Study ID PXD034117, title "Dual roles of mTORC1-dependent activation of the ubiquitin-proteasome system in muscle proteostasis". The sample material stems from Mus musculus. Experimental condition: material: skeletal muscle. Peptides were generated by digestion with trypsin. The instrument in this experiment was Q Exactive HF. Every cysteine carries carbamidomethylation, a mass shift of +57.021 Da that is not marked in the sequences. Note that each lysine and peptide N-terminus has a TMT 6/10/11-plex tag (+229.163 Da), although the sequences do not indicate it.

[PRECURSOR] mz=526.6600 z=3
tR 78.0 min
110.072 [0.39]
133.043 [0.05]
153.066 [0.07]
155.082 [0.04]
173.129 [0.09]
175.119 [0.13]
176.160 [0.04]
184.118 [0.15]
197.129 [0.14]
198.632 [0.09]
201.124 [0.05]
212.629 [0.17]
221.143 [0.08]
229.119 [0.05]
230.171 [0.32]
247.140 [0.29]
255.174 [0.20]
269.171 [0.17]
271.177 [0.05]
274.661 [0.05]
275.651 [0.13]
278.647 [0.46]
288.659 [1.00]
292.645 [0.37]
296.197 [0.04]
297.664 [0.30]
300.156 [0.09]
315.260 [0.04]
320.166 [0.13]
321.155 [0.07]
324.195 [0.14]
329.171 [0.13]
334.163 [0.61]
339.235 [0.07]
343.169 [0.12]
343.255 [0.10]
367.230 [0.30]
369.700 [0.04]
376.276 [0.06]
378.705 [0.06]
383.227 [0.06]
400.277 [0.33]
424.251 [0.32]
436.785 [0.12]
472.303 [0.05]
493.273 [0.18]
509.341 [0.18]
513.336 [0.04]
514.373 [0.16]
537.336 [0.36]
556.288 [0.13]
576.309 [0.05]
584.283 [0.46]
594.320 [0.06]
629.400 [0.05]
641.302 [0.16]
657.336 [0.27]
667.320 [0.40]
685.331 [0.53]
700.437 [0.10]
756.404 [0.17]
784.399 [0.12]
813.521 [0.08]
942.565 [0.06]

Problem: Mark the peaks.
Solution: 175.119 -> y1, 514.373 -> y4, 629.400 -> y5, 700.437 -> y6, 813.521 -> y7, 942.565 -> y8, 343.255 -> b1, 400.277 -> b2, 537.336 -> b3, 269.171 -> b3 2+, 383.227 -> b5 2+, 271.177 -> y2-NH3, 315.260 -> a1, 509.341 -> a3, 300.156 -> int(LAD), 110.072 -> immonium H, 230.171 -> tag ion

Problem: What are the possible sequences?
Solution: LGHVELADLLLR
Est. probability: 0.99

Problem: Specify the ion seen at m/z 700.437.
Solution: m/z 700.437 is y6: the last 6 residues (ADLLLR), charge 1+.